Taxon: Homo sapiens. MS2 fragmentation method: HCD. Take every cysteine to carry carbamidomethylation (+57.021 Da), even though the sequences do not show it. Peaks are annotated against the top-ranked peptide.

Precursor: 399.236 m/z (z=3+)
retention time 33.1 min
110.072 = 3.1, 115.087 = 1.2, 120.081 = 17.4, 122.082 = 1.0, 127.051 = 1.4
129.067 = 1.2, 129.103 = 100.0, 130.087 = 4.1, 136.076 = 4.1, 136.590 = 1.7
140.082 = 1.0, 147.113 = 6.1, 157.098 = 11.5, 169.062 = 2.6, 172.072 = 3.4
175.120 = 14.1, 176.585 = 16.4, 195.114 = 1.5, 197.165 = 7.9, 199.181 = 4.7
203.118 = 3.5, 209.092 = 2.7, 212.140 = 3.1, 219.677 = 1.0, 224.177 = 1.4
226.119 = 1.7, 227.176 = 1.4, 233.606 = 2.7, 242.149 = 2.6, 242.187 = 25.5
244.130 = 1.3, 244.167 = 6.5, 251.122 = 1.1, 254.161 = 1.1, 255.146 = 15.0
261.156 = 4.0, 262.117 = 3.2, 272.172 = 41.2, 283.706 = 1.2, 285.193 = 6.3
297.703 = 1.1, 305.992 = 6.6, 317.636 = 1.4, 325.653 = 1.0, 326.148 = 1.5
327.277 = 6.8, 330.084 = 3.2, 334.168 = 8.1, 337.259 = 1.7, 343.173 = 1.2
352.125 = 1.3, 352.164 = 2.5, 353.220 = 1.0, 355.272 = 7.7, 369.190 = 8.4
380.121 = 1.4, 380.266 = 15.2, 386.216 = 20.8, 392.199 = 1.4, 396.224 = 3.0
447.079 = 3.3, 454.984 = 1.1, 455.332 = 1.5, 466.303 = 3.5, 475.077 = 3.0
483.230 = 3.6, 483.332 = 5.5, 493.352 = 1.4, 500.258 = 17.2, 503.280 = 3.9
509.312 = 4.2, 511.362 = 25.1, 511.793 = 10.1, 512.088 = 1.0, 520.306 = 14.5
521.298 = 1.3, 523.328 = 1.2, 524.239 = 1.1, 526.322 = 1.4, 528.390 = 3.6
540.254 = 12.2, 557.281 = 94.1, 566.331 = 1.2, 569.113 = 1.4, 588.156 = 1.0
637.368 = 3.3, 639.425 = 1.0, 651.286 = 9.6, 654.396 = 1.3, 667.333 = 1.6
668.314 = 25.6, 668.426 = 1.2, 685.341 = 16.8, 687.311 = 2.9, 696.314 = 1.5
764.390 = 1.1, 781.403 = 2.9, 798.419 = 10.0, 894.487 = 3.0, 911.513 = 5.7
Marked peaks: 129.103 -> a1; 136.590 -> y2^2; 157.098 -> b1; 172.072 -> int(GN); 175.120 -> y1; 199.181 -> int(LI-CO); 227.176 -> int(LI); 242.149 -> int(IQ); 242.187 -> int(KL); 254.161 -> y2-H2O; 255.146 -> y2-NH3; 272.172 -> y2; 285.193 -> b2; 326.148 -> int(NNP); 343.173 -> y6^2; 355.272 -> int(KLI); 369.190 -> y3-NH3; 380.266 -> b3-H2O; 386.216 -> y3; 483.230 -> y4-NH3; 483.332 -> int(KLIQ); 493.352 -> b4-H2O; 500.258 -> y4; 511.362 -> b4; 511.793 -> y9-NH3^2; 520.306 -> y9^2; 540.254 -> y5-NH3; 557.281 -> y5; 639.425 -> b5; 668.314 -> y6-NH3; 685.341 -> y6; 781.403 -> y7-NH3; 798.419 -> y7; 894.487 -> y8-NH3; 911.513 -> y8
Candidate: (carb)-LKLIQGNNPR (almost certain)
Modifications: carbamylation on the N-terminus
Formula: C51H90N18O15
Backbone bonds with an ion: 9 of 9
Precursor neutral mass: 1194.686 Da